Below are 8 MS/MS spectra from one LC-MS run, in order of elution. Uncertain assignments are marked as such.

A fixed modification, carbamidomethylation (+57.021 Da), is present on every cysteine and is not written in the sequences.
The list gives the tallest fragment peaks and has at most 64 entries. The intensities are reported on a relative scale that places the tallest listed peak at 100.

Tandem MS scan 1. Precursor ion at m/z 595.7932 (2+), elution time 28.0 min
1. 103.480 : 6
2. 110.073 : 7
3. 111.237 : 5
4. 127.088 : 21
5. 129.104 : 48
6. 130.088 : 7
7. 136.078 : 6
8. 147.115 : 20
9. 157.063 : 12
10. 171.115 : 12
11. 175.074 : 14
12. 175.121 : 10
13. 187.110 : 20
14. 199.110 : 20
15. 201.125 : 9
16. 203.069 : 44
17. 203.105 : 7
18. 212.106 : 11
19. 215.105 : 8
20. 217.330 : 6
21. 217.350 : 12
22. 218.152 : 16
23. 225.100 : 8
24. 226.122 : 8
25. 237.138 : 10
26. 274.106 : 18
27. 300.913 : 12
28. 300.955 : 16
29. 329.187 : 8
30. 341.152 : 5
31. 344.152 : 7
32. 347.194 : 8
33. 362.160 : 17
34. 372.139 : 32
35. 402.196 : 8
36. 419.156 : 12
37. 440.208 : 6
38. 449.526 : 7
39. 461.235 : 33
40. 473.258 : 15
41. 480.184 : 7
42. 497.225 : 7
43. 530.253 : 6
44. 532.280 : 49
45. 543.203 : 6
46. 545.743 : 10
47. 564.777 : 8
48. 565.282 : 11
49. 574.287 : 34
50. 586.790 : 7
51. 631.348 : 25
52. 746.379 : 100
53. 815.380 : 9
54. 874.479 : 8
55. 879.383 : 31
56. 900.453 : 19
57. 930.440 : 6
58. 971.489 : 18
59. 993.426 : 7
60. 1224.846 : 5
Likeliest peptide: no reliable match

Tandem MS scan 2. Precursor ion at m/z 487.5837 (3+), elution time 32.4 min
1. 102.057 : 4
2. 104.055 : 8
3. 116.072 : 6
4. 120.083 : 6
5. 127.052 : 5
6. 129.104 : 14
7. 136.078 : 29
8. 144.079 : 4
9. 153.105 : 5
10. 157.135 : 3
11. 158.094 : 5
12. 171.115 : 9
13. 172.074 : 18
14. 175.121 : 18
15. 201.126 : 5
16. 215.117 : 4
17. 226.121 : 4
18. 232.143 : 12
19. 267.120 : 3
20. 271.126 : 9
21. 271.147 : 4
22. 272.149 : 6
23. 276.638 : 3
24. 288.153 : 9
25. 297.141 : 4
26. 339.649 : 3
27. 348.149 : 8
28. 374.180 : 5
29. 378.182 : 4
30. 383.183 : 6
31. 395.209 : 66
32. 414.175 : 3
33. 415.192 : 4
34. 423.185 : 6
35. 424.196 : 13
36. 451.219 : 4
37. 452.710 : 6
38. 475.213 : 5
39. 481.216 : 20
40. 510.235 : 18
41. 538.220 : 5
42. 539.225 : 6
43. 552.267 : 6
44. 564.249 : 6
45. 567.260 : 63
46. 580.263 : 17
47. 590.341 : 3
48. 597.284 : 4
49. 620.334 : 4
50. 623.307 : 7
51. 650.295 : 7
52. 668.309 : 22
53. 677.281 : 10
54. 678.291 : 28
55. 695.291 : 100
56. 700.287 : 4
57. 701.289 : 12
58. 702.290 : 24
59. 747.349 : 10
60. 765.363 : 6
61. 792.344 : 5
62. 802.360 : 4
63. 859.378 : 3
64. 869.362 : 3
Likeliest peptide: VTYDKDTKDYGR
How sure: 50%
Other candidates: anything else (confidence 50%)
Assignments:
1. 102.057 : 4 (unassigned)
2. 104.055 : 8 (unassigned)
3. 116.072 : 6 (unassigned)
4. 120.083 : 6 (unassigned)
5. 127.052 : 5 (unassigned)
6. 129.104 : 14 (unassigned)
7. 136.078 : 29 (Imm-Y)
8. 144.079 : 4 (unassigned)
9. 153.105 : 5 (unassigned)
10. 157.135 : 3 (unassigned)
11. 158.094 : 5 (y_1-NH3)
12. 171.115 : 9 (unassigned)
13. 172.074 : 18 (unassigned)
14. 175.121 : 18 (y_1)
15. 201.126 : 5 (b_2)
16. 215.117 : 4 (y_2-NH3)
17. 226.121 : 4 (unassigned)
18. 232.143 : 12 (y_2)
19. 267.120 : 3 (unassigned)
20. 271.126 : 9 (unassigned)
21. 271.147 : 4 (unassigned)
22. 272.149 : 6 (unassigned)
23. 276.638 : 3 (unassigned)
24. 288.153 : 9 (unassigned)
25. 297.141 : 4 (unassigned)
26. 339.649 : 3 (unassigned)
27. 348.149 : 8 (unassigned)
28. 374.180 : 5 (unassigned)
29. 378.182 : 4 (y_3-NH3)
30. 383.183 : 6 (unassigned)
31. 395.209 : 66 (y_3)
32. 414.175 : 3 (unassigned)
33. 415.192 : 4 (unassigned)
34. 423.185 : 6 (unassigned)
35. 424.196 : 13 (unassigned)
36. 451.219 : 4 (unassigned)
37. 452.710 : 6 (unassigned)
38. 475.213 : 5 (unassigned)
39. 481.216 : 20 (unassigned)
40. 510.235 : 18 (y_4)
41. 538.220 : 5 (unassigned)
42. 539.225 : 6 (unassigned)
43. 552.267 : 6 (unassigned)
44. 564.249 : 6 (unassigned)
45. 567.260 : 63 (unassigned)
46. 580.263 : 17 (unassigned)
47. 590.341 : 3 (unassigned)
48. 597.284 : 4 (unassigned)
49. 620.334 : 4 (unassigned)
50. 623.307 : 7 (unassigned)
51. 650.295 : 7 (unassigned)
52. 668.309 : 22 (unassigned)
53. 677.281 : 10 (unassigned)
54. 678.291 : 28 (unassigned)
55. 695.291 : 100 (unassigned)
56. 700.287 : 4 (unassigned)
57. 701.289 : 12 (unassigned)
58. 702.290 : 24 (unassigned)
59. 747.349 : 10 (unassigned)
60. 765.363 : 6 (unassigned)
61. 792.344 : 5 (unassigned)
62. 802.360 : 4 (unassigned)
63. 859.378 : 3 (unassigned)
64. 869.362 : 3 (unassigned)

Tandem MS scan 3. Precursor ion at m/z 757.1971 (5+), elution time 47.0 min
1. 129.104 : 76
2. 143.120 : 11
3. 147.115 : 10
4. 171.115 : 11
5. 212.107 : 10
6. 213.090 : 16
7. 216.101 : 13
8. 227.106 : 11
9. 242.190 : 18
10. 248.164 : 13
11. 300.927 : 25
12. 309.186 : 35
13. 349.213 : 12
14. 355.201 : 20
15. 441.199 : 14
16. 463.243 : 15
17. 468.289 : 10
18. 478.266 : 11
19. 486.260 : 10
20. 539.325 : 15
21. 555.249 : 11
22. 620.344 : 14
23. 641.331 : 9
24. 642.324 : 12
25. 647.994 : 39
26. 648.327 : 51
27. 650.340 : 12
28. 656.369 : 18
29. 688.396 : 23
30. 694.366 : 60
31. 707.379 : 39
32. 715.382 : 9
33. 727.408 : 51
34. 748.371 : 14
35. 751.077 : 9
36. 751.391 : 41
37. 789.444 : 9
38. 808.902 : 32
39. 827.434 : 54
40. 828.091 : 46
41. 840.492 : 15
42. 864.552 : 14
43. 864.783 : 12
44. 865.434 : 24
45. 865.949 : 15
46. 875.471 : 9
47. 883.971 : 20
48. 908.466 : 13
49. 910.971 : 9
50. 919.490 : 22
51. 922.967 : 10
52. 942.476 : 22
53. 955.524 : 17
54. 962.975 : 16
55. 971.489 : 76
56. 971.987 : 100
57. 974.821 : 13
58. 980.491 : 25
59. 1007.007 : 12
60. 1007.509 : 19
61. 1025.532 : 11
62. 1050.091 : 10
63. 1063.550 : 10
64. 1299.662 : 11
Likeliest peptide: unidentified

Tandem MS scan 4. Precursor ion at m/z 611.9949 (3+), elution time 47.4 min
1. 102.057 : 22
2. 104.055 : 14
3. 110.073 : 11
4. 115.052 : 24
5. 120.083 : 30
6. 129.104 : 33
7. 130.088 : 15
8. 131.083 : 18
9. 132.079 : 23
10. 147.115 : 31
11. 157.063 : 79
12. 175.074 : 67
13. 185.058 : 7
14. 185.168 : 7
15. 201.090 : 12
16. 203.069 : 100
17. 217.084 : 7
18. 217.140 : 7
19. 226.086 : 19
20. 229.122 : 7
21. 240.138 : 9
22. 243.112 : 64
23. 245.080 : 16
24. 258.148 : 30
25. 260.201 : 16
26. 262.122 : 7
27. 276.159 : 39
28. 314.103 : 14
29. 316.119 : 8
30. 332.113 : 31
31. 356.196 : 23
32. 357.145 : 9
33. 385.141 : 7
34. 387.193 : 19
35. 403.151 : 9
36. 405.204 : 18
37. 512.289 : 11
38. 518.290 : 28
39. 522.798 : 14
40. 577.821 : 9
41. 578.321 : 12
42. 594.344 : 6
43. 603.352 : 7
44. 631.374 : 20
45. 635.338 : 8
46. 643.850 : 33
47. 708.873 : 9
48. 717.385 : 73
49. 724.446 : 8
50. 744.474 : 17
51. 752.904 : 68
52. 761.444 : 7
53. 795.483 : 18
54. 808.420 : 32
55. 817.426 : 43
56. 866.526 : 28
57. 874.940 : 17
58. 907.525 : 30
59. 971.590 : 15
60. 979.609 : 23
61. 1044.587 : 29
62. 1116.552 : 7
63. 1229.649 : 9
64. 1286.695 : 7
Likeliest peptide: MGDTACKVPLAITSIEK
How sure: 55%
Other candidates: anything else (confidence 45%)
Assignments:
1. 102.057 : 22 (unassigned)
2. 104.055 : 14 (Imm-M)
3. 110.073 : 11 (unassigned)
4. 115.052 : 24 (unassigned)
5. 120.083 : 30 (unassigned)
6. 129.104 : 33 (unassigned)
7. 130.088 : 15 (y_1-NH3)
8. 131.083 : 18 (unassigned)
9. 132.079 : 23 (unassigned)
10. 147.115 : 31 (y_1)
11. 157.063 : 79 (unassigned)
12. 175.074 : 67 (unassigned)
13. 185.058 : 7 (unassigned)
14. 185.168 : 7 (unassigned)
15. 201.090 : 12 (unassigned)
16. 203.069 : 100 (unassigned)
17. 217.084 : 7 (unassigned)
18. 217.140 : 7 (unassigned)
19. 226.086 : 19 (unassigned)
20. 229.122 : 7 (unassigned)
21. 240.138 : 9 (unassigned)
22. 243.112 : 64 (unassigned)
23. 245.080 : 16 (unassigned)
24. 258.148 : 30 (y_2-H2O)
25. 260.201 : 16 (unassigned)
26. 262.122 : 7 (unassigned)
27. 276.159 : 39 (y_2)
28. 314.103 : 14 (unassigned)
29. 316.119 : 8 (unassigned)
30. 332.113 : 31 (unassigned)
31. 356.196 : 23 (unassigned)
32. 357.145 : 9 (unassigned)
33. 385.141 : 7 (unassigned)
34. 387.193 : 19 (unassigned)
35. 403.151 : 9 (unassigned)
36. 405.204 : 18 (unassigned)
37. 512.289 : 11 (unassigned)
38. 518.290 : 28 (unassigned)
39. 522.798 : 14 (unassigned)
40. 577.821 : 9 (unassigned)
41. 578.321 : 12 (unassigned)
42. 594.344 : 6 (unassigned)
43. 603.352 : 7 (unassigned)
44. 631.374 : 20 (unassigned)
45. 635.338 : 8 (unassigned)
46. 643.850 : 33 (unassigned)
47. 708.873 : 9 (unassigned)
48. 717.385 : 73 (unassigned)
49. 724.446 : 8 (unassigned)
50. 744.474 : 17 (unassigned)
51. 752.904 : 68 (unassigned)
52. 761.444 : 7 (y_7)
53. 795.483 : 18 (unassigned)
54. 808.420 : 32 (unassigned)
55. 817.426 : 43 (unassigned)
56. 866.526 : 28 (unassigned)
57. 874.940 : 17 (unassigned)
58. 907.525 : 30 (unassigned)
59. 971.590 : 15 (y_9)
60. 979.609 : 23 (unassigned)
61. 1044.587 : 29 (unassigned)
62. 1116.552 : 7 (unassigned)
63. 1229.649 : 9 (unassigned)
64. 1286.695 : 7 (unassigned)

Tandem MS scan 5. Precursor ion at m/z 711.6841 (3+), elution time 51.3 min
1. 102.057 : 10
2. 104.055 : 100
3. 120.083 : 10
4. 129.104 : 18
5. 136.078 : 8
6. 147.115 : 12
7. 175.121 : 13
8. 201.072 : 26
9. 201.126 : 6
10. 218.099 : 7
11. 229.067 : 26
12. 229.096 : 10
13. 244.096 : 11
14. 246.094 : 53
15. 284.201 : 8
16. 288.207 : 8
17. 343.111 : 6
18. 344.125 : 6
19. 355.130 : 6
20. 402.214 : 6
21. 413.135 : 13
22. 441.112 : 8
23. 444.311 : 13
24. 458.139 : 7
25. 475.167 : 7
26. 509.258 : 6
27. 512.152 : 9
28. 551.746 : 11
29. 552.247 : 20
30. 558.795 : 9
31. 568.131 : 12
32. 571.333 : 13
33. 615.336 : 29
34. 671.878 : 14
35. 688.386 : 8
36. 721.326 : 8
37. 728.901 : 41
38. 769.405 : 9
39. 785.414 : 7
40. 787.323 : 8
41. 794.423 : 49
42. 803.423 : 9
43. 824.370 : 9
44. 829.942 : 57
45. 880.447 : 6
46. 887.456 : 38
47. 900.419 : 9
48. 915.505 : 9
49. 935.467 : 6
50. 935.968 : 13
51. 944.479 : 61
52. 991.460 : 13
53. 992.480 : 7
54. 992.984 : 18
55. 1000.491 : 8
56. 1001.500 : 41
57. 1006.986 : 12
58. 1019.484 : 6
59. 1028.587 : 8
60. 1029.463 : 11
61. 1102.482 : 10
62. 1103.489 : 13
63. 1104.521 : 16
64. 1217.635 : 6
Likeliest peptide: MNNDAMNILVVDDEDRIR
How sure: 99%
Calculated mass: 2131.9990 Da
Precursor mass error: +14.7 ppm
Share of listed intensity explained: 65%
Assignments:
1. 102.057 : 10 (Imm-E)
2. 104.055 : 100 (Imm-M)
3. 120.083 : 10 (unassigned)
4. 129.104 : 18 (unassigned)
5. 136.078 : 8 (unassigned)
6. 147.115 : 12 (unassigned)
7. 175.121 : 13 (y_1)
8. 201.072 : 26 (unassigned)
9. 201.126 : 6 (unassigned)
10. 218.099 : 7 (a_2)
11. 229.067 : 26 (b_2-NH3)
12. 229.096 : 10 (internal NN)
13. 244.096 : 11 (unassigned)
14. 246.094 : 53 (b_2)
15. 284.201 : 8 (unassigned)
16. 288.207 : 8 (y_2)
17. 343.111 : 6 (b_3-NH3)
18. 344.125 : 6 (internal NND)
19. 355.130 : 6 (unassigned)
20. 402.214 : 6 (y_6^2+)
21. 413.135 : 13 (unassigned)
22. 441.112 : 8 (unassigned)
23. 444.311 : 13 (y_3)
24. 458.139 : 7 (b_4-NH3)
25. 475.167 : 7 (b_4)
26. 509.258 : 6 (y_8^2+)
27. 512.152 : 9 (unassigned)
28. 551.746 : 11 (unassigned)
29. 552.247 : 20 (unassigned)
30. 558.795 : 9 (y_9^2+)
31. 568.131 : 12 (unassigned)
32. 571.333 : 13 (unassigned)
33. 615.336 : 29 (y_10^2+)
34. 671.878 : 14 (y_11^2+)
35. 688.386 : 8 (y_5)
36. 721.326 : 8 (unassigned)
37. 728.901 : 41 (y_12^2+)
38. 769.405 : 9 (unassigned)
39. 785.414 : 7 (y_13-H2O^2+)
40. 787.323 : 8 (unassigned)
41. 794.423 : 49 (y_13^2+)
42. 803.423 : 9 (unassigned)
43. 824.370 : 9 (unassigned)
44. 829.942 : 57 (y_14^2+)
45. 880.447 : 6 (unassigned)
46. 887.456 : 38 (y_15^2+)
47. 900.419 : 9 (unassigned)
48. 915.505 : 9 (unassigned)
49. 935.467 : 6 (y_16-H2O^2+)
50. 935.968 : 13 (y_16-NH3^2+)
51. 944.479 : 61 (y_16^2+)
52. 991.460 : 13 (unassigned)
53. 992.480 : 7 (unassigned)
54. 992.984 : 18 (y_17-NH3^2+)
55. 1000.491 : 8 (y_8-NH3)
56. 1001.500 : 41 (y_17^2+)
57. 1006.986 : 12 (unassigned)
58. 1019.484 : 6 (unassigned)
59. 1028.587 : 8 (unassigned)
60. 1029.463 : 11 (unassigned)
61. 1102.482 : 10 (unassigned)
62. 1103.489 : 13 (unassigned)
63. 1104.521 : 16 (unassigned)
64. 1217.635 : 6 (unassigned)

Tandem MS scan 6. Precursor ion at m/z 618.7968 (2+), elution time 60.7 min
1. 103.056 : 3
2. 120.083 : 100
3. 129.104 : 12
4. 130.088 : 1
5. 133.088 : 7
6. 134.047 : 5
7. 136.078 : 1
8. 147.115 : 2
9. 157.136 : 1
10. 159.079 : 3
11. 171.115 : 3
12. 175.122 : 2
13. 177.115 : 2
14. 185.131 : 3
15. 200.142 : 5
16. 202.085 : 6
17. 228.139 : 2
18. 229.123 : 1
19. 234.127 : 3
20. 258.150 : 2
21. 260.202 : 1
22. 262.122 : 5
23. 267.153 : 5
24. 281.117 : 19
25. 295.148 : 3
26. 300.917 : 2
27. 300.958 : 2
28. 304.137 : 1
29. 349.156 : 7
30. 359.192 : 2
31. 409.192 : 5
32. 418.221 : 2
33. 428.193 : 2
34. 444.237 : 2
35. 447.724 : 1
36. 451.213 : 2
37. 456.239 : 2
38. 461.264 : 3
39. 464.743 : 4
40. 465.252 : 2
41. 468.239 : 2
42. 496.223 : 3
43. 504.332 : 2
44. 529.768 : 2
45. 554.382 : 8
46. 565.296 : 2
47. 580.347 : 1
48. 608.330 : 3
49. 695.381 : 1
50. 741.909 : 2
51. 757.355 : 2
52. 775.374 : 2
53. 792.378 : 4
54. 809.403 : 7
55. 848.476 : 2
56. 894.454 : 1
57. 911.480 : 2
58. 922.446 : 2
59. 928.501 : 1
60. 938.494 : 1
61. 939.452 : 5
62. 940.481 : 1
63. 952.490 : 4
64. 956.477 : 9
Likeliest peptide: AKNFFSNFFD
How sure: 80%
Other candidates: anything else (confidence 20%)
Assignments:
1. 103.056 : 3 (unassigned)
2. 120.083 : 100 (Imm-F)
3. 129.104 : 12 (unassigned)
4. 130.088 : 1 (unassigned)
5. 133.088 : 7 (unassigned)
6. 134.047 : 5 (y_1)
7. 136.078 : 1 (unassigned)
8. 147.115 : 2 (unassigned)
9. 157.136 : 1 (unassigned)
10. 159.079 : 3 (unassigned)
11. 171.115 : 3 (unassigned)
12. 175.122 : 2 (unassigned)
13. 177.115 : 2 (unassigned)
14. 185.131 : 3 (unassigned)
15. 200.142 : 5 (b_2)
16. 202.085 : 6 (internal SN)
17. 228.139 : 2 (unassigned)
18. 229.123 : 1 (unassigned)
19. 234.127 : 3 (internal NF-CO)
20. 258.150 : 2 (unassigned)
21. 260.202 : 1 (unassigned)
22. 262.122 : 5 (internal NF)
23. 267.153 : 5 (internal FF-CO)
24. 281.117 : 19 (y_2)
25. 295.148 : 3 (internal FF)
26. 300.917 : 2 (unassigned)
27. 300.958 : 2 (unassigned)
28. 304.137 : 1 (unassigned)
29. 349.156 : 7 (internal FSN)
30. 359.192 : 2 (unassigned)
31. 409.192 : 5 (internal NFF)
32. 418.221 : 2 (unassigned)
33. 428.193 : 2 (unassigned)
34. 444.237 : 2 (unassigned)
35. 447.724 : 1 (unassigned)
36. 451.213 : 2 (unassigned)
37. 456.239 : 2 (unassigned)
38. 461.264 : 3 (unassigned)
39. 464.743 : 4 (unassigned)
40. 465.252 : 2 (unassigned)
41. 468.239 : 2 (unassigned)
42. 496.223 : 3 (internal NFFS)
43. 504.332 : 2 (unassigned)
44. 529.768 : 2 (unassigned)
45. 554.382 : 8 (unassigned)
46. 565.296 : 2 (unassigned)
47. 580.347 : 1 (unassigned)
48. 608.330 : 3 (b_5)
49. 695.381 : 1 (unassigned)
50. 741.909 : 2 (unassigned)
51. 757.355 : 2 (unassigned)
52. 775.374 : 2 (unassigned)
53. 792.378 : 4 (b_7-NH3)
54. 809.403 : 7 (b_7)
55. 848.476 : 2 (unassigned)
56. 894.454 : 1 (unassigned)
57. 911.480 : 2 (unassigned)
58. 922.446 : 2 (unassigned)
59. 928.501 : 1 (unassigned)
60. 938.494 : 1 (unassigned)
61. 939.452 : 5 (b_8-NH3)
62. 940.481 : 1 (unassigned)
63. 952.490 : 4 (unassigned)
64. 956.477 : 9 (b_8)

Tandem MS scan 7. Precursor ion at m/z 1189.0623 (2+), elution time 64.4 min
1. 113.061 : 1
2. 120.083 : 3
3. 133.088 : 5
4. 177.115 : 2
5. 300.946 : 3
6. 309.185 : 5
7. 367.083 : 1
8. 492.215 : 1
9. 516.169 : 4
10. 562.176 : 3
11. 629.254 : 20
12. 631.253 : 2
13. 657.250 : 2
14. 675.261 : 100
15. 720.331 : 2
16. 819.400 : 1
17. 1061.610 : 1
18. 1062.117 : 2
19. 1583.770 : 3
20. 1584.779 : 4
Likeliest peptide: unassigned

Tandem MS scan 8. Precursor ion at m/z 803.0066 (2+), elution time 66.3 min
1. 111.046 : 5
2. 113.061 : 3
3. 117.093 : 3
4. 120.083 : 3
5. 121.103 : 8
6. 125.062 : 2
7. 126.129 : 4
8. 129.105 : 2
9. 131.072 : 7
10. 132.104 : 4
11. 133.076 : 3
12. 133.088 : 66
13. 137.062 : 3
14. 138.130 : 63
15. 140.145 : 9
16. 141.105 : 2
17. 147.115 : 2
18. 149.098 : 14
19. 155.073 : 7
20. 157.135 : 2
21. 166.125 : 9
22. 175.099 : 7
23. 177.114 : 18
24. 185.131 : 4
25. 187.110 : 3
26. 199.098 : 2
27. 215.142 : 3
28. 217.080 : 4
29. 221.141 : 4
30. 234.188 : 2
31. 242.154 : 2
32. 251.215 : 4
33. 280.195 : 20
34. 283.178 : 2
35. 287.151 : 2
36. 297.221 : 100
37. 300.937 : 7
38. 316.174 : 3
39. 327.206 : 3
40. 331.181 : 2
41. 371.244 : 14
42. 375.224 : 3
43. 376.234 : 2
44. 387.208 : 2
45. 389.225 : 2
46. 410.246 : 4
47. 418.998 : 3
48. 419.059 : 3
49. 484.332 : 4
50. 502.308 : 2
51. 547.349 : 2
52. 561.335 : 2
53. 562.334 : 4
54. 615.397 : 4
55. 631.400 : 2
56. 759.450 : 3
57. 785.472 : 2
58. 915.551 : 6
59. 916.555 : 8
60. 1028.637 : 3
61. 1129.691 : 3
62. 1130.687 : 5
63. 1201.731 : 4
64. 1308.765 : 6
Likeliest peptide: unknown

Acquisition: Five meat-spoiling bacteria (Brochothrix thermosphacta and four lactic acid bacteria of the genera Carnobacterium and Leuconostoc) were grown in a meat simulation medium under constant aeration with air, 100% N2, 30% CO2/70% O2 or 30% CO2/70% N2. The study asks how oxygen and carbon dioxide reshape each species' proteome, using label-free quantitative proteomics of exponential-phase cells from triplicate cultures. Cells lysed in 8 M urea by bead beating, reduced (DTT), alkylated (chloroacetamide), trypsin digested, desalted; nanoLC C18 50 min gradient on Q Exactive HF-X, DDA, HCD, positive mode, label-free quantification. The sample: material: bacterial cells; medium: meat simulation medium; time: exponential growth phase. Enzymatic digestion was performed using trypsin. For these measurements the instrument was Q Exactive HF-X and fragmentation was done by HCD.